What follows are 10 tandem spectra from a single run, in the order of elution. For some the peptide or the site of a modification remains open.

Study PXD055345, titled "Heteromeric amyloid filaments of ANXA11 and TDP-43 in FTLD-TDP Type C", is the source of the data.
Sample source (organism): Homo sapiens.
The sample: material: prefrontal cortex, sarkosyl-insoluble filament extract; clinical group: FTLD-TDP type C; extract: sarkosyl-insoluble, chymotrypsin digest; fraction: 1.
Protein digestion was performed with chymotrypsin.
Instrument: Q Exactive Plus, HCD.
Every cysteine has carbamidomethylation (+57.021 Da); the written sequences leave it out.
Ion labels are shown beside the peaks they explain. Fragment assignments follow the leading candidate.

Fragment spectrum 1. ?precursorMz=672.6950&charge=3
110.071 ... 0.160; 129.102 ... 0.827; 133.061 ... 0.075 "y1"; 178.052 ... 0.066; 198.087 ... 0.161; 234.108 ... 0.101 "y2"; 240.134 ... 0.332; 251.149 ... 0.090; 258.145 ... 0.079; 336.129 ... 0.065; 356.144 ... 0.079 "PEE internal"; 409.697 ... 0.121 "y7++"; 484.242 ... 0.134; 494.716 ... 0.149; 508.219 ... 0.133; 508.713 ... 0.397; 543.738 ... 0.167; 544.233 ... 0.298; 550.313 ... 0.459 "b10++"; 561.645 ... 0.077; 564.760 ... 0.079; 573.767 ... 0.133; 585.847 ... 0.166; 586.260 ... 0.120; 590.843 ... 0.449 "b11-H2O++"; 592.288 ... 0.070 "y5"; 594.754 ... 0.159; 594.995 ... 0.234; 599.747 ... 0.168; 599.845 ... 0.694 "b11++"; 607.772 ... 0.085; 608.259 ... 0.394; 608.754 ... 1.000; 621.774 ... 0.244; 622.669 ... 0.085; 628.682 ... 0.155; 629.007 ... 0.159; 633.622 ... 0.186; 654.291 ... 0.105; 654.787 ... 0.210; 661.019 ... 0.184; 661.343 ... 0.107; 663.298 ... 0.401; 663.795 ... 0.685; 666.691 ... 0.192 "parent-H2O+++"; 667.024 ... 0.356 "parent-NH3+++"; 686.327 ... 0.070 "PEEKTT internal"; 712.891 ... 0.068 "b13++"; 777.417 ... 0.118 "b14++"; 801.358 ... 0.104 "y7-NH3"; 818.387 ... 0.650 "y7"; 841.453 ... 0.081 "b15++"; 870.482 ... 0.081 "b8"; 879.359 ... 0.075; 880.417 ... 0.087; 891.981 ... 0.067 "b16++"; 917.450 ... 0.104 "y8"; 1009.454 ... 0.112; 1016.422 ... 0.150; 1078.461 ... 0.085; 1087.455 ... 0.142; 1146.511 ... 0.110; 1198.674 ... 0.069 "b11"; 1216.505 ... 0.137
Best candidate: ERAKISQGTKVPEEKTTN - 0.90
Protein's organism: Homo sapiens; Specificity: one end was not made by the enzyme

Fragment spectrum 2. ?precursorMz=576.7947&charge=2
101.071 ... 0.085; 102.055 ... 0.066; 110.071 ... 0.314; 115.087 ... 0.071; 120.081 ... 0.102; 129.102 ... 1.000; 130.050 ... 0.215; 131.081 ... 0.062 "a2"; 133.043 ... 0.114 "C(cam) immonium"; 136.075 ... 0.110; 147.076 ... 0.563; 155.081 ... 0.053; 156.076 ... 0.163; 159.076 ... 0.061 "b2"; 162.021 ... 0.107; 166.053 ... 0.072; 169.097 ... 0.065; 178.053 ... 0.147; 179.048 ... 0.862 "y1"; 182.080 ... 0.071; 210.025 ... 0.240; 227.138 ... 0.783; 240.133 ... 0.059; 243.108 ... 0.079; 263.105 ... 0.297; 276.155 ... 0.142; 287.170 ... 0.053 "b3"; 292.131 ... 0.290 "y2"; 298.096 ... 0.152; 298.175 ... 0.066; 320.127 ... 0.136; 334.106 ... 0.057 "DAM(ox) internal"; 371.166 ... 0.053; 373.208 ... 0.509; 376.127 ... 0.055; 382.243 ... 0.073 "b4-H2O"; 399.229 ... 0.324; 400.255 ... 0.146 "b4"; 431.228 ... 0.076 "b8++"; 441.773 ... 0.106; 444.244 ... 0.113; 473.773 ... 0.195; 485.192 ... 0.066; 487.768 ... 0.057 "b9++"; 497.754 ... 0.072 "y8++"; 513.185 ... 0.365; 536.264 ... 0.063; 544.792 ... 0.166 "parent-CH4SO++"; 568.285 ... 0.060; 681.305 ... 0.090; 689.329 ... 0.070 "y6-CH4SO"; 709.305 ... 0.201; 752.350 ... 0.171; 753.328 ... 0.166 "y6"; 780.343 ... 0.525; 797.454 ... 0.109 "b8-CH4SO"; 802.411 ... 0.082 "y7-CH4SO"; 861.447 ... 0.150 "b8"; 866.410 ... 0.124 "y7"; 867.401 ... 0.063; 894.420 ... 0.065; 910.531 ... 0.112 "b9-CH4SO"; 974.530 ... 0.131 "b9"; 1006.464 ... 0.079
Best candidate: GTKIKDAM(ox)IC - 0.90
Protein's organism: Bos taurus; Specificity: one end was not made by the enzyme

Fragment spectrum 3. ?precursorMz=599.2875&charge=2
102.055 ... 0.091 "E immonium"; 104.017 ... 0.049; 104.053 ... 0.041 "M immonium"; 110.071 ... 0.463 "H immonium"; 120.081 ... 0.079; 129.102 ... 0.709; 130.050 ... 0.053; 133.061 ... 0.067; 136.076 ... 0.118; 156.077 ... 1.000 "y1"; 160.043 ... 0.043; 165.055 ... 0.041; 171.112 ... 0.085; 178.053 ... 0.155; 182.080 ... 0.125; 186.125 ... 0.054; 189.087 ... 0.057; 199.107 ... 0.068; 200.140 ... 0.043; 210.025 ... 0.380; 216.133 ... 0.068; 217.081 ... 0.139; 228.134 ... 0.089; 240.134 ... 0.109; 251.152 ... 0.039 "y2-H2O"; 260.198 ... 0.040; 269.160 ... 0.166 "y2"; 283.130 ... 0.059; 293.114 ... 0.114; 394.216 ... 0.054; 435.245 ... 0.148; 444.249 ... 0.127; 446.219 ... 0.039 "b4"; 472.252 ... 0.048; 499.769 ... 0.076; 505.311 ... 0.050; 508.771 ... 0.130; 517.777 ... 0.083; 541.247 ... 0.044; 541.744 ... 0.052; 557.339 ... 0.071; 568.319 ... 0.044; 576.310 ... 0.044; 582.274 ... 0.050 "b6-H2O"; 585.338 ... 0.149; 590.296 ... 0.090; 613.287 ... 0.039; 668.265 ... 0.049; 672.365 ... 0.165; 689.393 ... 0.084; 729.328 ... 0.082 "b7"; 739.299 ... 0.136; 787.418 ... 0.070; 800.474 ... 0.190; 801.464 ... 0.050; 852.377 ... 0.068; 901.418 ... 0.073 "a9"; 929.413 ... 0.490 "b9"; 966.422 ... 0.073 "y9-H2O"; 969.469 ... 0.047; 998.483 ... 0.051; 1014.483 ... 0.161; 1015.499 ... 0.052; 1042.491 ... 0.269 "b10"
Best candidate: RGMTPGEAEIH - 0.75; alternatively anything else - 0.25

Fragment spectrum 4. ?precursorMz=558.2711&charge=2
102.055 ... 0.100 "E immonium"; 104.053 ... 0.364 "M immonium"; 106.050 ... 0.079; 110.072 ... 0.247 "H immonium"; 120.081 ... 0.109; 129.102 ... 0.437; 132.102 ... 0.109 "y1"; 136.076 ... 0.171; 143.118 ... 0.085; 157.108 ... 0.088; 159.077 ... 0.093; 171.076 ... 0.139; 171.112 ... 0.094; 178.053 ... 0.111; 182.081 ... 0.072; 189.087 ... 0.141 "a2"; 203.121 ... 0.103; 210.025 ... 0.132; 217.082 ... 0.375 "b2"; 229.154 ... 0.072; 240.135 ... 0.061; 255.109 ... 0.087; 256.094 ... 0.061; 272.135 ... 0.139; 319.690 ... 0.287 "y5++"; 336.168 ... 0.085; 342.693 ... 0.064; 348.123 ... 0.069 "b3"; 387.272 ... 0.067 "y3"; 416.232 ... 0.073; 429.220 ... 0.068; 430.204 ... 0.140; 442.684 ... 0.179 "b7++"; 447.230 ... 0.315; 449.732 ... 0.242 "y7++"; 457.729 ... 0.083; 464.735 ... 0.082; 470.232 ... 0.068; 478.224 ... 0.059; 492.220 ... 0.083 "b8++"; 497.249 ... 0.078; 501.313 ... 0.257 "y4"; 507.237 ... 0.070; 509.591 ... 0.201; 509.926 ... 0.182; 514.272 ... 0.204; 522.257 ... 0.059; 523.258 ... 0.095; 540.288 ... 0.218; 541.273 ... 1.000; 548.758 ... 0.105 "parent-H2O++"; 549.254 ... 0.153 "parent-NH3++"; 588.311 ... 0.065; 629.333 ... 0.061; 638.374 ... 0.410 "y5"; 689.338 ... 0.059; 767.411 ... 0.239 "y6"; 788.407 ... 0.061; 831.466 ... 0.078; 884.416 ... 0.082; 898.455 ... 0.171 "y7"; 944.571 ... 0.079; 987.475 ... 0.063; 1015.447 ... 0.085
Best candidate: TDMEHNRVL picked at isotope +1 - 0.99
Protein's organism: Homo sapiens

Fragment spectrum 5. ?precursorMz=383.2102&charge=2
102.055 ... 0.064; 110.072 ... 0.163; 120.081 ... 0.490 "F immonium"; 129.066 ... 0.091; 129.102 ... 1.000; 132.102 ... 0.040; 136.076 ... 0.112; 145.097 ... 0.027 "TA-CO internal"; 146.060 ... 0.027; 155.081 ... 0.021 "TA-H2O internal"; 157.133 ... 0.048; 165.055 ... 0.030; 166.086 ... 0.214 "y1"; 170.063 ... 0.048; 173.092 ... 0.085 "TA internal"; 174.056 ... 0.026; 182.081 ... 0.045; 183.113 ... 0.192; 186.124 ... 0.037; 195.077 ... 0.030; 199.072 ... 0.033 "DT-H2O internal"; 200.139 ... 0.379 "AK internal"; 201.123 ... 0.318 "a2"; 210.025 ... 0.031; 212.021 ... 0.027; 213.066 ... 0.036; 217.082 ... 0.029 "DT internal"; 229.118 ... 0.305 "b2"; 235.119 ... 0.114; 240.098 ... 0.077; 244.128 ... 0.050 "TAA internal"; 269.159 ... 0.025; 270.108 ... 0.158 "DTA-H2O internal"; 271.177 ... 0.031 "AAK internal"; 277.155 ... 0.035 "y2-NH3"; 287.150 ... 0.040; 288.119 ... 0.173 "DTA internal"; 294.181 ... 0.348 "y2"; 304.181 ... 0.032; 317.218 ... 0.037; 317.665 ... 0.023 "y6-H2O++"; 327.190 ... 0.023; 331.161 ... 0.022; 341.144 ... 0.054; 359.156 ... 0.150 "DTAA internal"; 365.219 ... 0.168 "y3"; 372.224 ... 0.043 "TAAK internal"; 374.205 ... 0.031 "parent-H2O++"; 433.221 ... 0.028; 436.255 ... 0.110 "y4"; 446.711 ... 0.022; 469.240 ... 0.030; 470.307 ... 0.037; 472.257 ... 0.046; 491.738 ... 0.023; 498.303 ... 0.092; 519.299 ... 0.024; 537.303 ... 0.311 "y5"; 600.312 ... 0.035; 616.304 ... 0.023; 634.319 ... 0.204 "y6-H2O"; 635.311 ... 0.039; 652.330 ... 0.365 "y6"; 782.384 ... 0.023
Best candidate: IDTAAKF - 0.99
Specificity: one end was not made by the enzyme

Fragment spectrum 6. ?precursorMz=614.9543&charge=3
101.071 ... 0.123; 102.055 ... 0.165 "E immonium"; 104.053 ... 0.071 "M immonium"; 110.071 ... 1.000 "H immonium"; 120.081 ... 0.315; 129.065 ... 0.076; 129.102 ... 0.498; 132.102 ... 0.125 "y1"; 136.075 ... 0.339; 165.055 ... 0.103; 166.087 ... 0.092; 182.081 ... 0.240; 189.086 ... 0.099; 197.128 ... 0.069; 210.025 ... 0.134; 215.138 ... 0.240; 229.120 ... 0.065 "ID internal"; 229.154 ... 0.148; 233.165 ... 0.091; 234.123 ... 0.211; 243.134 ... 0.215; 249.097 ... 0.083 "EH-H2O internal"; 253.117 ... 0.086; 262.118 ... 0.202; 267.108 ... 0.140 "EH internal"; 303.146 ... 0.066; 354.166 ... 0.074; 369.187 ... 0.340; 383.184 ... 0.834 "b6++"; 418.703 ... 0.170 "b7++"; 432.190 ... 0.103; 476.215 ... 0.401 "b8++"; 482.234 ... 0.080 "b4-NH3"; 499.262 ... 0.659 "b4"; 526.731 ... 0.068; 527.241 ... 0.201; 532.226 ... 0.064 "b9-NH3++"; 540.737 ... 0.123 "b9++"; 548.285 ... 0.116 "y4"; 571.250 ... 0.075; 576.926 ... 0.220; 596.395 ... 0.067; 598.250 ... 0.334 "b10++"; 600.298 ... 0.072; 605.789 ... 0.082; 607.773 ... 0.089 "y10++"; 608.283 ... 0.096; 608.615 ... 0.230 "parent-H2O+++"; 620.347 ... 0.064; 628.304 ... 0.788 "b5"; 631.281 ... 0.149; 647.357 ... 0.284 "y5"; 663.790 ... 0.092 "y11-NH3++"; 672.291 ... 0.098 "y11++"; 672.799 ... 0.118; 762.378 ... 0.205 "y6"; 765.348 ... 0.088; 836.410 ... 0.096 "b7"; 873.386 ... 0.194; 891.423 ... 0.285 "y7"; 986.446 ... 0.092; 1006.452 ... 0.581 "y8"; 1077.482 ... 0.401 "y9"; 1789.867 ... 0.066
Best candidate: RNIDEHAN(deam)EDVERML picked at isotope +1 - 0.90
Protein's organism: Homo sapiens

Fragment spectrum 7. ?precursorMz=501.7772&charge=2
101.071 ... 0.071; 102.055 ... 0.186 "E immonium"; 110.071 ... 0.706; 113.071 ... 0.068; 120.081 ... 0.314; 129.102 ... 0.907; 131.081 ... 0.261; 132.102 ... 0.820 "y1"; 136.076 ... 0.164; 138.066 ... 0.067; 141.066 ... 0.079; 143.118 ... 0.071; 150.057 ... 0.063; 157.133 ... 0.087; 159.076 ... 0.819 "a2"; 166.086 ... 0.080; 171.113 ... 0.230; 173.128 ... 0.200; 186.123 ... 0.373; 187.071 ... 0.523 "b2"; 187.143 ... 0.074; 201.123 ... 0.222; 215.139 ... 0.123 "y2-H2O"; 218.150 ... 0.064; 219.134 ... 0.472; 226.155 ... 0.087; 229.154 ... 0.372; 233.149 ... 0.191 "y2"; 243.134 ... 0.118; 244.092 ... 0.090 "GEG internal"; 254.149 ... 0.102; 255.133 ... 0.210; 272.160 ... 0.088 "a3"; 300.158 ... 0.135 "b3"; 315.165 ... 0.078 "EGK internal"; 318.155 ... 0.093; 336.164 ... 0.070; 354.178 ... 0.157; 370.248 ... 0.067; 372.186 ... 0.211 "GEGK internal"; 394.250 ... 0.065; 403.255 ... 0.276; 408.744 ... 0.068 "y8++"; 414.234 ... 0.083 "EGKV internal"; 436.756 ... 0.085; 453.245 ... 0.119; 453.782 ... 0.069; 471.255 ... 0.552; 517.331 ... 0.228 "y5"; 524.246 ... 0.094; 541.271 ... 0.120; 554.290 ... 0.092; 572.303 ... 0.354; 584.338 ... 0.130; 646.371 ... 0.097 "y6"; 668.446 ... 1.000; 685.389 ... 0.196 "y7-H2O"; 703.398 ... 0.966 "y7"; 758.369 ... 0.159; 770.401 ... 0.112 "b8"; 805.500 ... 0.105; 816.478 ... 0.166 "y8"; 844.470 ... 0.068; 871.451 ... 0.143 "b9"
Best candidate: DAIGEGKVTL - 0.99
Protein's organism: Homo sapiens; Specificity: one end was not made by the enzyme

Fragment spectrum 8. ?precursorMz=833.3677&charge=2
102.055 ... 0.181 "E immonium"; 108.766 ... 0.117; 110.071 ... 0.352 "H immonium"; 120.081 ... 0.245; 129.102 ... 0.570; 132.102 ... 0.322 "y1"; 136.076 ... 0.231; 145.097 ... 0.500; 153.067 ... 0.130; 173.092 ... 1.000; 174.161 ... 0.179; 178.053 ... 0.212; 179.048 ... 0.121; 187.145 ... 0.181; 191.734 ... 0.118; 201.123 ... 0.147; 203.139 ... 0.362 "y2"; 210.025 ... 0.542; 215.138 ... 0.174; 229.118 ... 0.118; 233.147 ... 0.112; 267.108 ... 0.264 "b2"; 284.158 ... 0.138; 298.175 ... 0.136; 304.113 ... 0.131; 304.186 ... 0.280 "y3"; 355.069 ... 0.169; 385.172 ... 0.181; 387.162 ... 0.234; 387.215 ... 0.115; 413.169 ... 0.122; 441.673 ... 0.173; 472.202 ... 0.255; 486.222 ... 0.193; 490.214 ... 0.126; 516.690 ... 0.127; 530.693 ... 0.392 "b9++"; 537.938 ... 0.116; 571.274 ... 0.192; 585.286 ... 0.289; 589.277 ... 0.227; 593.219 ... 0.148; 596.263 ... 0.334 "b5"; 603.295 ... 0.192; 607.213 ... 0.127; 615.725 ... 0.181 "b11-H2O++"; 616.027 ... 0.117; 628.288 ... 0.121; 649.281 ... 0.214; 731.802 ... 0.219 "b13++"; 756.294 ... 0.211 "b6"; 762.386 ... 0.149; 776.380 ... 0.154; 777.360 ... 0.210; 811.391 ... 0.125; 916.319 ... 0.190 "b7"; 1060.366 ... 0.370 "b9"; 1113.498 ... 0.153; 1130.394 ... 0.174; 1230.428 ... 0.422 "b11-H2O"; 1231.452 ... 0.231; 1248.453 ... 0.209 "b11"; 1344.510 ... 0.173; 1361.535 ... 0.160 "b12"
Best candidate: HETLDCCGSSTLTAL picked at isotope +1 - 0.99
Protein's organism: Homo sapiens

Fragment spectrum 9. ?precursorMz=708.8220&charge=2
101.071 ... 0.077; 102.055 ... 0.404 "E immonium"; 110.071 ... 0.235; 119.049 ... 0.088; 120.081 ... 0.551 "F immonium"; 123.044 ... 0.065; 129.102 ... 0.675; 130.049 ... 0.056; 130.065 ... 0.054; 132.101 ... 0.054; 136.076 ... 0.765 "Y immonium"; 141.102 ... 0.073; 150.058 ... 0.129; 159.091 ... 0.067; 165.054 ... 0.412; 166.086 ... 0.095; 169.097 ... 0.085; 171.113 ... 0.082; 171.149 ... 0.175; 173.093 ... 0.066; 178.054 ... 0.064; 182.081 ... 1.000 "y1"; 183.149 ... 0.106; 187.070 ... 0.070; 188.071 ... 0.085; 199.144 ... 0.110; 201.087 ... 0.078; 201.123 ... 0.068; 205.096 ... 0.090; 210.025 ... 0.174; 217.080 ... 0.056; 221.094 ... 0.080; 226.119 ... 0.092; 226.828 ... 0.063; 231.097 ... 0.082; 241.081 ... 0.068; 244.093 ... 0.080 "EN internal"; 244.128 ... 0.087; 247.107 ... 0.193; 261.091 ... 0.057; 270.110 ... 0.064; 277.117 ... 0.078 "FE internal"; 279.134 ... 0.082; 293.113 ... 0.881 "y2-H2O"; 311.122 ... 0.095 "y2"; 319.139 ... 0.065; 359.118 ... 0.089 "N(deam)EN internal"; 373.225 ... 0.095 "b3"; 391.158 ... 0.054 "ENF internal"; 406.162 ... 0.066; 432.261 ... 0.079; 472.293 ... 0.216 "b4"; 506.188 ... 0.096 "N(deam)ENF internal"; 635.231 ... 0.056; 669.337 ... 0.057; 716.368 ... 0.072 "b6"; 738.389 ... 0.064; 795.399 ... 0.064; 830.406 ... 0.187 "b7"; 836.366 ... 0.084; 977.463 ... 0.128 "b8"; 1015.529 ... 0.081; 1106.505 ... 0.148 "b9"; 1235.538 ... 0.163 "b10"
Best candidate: KMLVN(deam)ENFEEY - 0.75; alternatively KMLVNEN(deam)FEEY - 0.20
Protein's organism: Homo sapiens

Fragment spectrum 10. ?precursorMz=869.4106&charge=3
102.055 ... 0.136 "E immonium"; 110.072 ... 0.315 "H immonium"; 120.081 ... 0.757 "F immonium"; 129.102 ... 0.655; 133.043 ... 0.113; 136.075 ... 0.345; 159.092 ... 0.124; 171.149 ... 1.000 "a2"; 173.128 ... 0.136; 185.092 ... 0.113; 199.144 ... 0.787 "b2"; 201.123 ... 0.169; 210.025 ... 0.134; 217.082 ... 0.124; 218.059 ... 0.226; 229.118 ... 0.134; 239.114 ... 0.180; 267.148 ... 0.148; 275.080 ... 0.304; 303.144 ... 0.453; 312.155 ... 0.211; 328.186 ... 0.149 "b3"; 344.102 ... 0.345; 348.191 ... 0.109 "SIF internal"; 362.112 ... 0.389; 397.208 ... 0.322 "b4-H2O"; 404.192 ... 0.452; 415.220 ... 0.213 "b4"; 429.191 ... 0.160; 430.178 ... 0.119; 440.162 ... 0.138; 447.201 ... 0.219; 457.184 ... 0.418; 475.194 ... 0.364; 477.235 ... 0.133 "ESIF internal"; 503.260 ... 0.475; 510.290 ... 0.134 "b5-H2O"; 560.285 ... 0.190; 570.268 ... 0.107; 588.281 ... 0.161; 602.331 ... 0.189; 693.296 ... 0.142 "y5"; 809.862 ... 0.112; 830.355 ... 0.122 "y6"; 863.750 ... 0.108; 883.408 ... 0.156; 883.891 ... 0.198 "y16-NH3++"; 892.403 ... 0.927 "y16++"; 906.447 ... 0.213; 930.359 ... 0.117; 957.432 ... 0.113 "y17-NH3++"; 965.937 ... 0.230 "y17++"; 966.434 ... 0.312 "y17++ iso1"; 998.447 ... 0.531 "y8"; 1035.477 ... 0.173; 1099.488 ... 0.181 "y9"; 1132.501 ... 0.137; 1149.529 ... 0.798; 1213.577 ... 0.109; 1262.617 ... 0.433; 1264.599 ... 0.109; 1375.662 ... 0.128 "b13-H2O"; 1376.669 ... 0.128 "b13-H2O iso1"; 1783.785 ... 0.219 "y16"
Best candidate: VVESIFFPSEGSNLTPAHHFQDF picked at isotope +1 - 0.85; alternatively anything else - 0.15
Protein's organism: Homo sapiens